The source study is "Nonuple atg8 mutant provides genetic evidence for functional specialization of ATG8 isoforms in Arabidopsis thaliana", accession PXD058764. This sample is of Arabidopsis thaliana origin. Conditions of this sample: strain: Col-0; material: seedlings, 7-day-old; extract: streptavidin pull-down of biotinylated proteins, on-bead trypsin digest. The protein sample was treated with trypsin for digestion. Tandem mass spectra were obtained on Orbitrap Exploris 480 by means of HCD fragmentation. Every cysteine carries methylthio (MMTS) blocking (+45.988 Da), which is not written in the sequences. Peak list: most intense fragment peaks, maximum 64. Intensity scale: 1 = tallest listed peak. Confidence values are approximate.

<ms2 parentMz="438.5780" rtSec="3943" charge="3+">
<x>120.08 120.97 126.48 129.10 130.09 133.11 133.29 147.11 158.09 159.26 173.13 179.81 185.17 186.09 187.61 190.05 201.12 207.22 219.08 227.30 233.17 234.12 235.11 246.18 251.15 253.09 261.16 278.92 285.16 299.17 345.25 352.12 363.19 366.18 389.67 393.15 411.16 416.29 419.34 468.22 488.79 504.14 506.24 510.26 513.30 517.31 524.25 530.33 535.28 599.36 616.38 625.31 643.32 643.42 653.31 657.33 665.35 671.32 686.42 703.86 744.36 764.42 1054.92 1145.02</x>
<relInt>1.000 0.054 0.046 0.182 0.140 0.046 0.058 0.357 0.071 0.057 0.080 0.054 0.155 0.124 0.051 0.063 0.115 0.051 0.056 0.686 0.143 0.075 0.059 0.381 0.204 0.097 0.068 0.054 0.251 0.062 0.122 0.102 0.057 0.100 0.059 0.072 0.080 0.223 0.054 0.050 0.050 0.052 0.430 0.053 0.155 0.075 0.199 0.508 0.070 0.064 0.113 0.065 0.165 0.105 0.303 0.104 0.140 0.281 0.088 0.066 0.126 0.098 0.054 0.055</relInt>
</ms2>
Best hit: IHDASFLNAVVK [99%]
Modifications: none; Formula: C60H96N16O17; Error: -1.3 ppm; Matched intensity: 64%; Bond coverage: 9 of 11; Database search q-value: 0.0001; Order not fixed by the main ion series: I1-H2, A4-S5
Fragment matches: y1 +K at 147.11 | y2 +V at 246.18 | y3 +V at 345.25 | y3++ at 173.13 | y4 +A at 416.29 | y5 +N at 530.33 | y6 +L at 643.42 | b2 +IH at 251.15 | b3 +D at 366.18 | b5 +AS at 524.25 | b6 +F at 671.32 | y1-H2O at 129.10 | y1-NH3 at 130.09 | y5-NH3 at 513.30 | b5-H2O at 506.24 | b6-H2O at 653.31 | a6 at 643.32 | internal NA-CO at 158.09 | internal NA at 186.09 | internal FL-CO at 233.17 | internal SF at 235.11 | internal HD at 253.09 | internal FL at 261.16 | internal NAV at 285.16 | internal LNA at 299.17 | internal HDAS at 411.16 | immonium F at 120.08